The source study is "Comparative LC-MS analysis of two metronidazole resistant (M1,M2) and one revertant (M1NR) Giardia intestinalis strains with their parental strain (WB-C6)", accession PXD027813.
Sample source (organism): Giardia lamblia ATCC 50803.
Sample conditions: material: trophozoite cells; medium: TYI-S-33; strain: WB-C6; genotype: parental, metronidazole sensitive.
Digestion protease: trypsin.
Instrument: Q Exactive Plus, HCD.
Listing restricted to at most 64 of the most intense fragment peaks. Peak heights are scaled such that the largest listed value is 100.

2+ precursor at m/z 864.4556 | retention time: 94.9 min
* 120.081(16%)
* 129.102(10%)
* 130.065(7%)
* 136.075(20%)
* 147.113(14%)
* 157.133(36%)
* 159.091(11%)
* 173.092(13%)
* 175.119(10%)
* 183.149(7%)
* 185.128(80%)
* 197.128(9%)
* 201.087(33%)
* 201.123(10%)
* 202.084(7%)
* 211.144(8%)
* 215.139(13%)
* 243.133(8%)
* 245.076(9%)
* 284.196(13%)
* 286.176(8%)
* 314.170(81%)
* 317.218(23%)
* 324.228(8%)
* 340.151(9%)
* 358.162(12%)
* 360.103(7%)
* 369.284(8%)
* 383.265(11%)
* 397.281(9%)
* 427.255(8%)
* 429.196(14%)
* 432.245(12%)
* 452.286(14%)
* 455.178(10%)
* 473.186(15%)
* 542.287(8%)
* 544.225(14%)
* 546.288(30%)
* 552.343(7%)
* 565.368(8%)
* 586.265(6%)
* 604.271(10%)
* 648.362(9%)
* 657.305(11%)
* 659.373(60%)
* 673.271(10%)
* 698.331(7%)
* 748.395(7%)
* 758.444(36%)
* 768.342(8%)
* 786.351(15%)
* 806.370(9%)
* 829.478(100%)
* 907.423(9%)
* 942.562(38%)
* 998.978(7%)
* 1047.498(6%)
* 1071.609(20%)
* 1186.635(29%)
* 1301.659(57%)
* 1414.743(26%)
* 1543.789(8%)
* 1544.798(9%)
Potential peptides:
1) IAELDDEIAVLNDGLK (99%)
PTMs: none | Formula: C75H126N18O28 | Precursor mass error: -1.3 ppm | Share of listed intensity explained: 77% | Cleavages seen: 13 of 15 | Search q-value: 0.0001 | Stretches of unproven order: I1-A2, G14-L15
What each peak is:
* 120.081(16%) (?)
* 129.102(10%) (y1-H2O)
* 130.065(7%) (?)
* 136.075(20%) (?)
* 147.113(14%) (y1)
* 157.133(36%) (a2)
* 159.091(11%) (?)
* 173.092(13%) (int. AE-CO)
* 175.119(10%) (?)
* 183.149(7%) (?)
* 185.128(80%) (b2)
* 197.128(9%) (?)
* 201.087(33%) (int. AE)
* 201.123(10%) (?)
* 202.084(7%) (?)
* 211.144(8%) (?)
* 215.139(13%) (int. EL-CO)
* 243.133(8%) (int. EL)
* 245.076(9%) (int. DE)
* 284.196(13%) (int. IAV)
* 286.176(8%) (a3)
* 314.170(81%) (b3)
* 317.218(23%) (y3)
* 324.228(8%) (?)
* 340.151(9%) (int. ELD-H2O)
* 358.162(12%) (int. ELD)
* 360.103(7%) (int. DDE)
* 369.284(8%) (?)
* 383.265(11%) (?)
* 397.281(9%) (int. IAVL)
* 427.255(8%) (b4)
* 429.196(14%) (int. AELD)
* 432.245(12%) (y4)
* 452.286(14%) (?)
* 455.178(10%) (?)
* 473.186(15%) (int. ELDD)
* 542.287(8%) (b5)
* 544.225(14%) (?)
* 546.288(30%) (y5)
* 552.343(7%) (?)
* 565.368(8%) (?)
* 586.265(6%) (?)
* 604.271(10%) (?)
* 648.362(9%) (?)
* 657.305(11%) (b6)
* 659.373(60%) (y6)
* 673.271(10%) (?)
* 698.331(7%) (?)
* 748.395(7%) (?)
* 758.444(36%) (y7)
* 768.342(8%) (b7-H2O)
* 786.351(15%) (b7)
* 806.370(9%) (?)
* 829.478(100%) (y8)
* 907.423(9%) (?)
* 942.562(38%) (y9)
* 998.978(7%) (?)
* 1047.498(6%) (?)
* 1071.609(20%) (y10)
* 1186.635(29%) (y11)
* 1301.659(57%) (y12)
* 1414.743(26%) (y13)
* 1543.789(8%) (y14)
* 1544.798(9%) (y14 13C)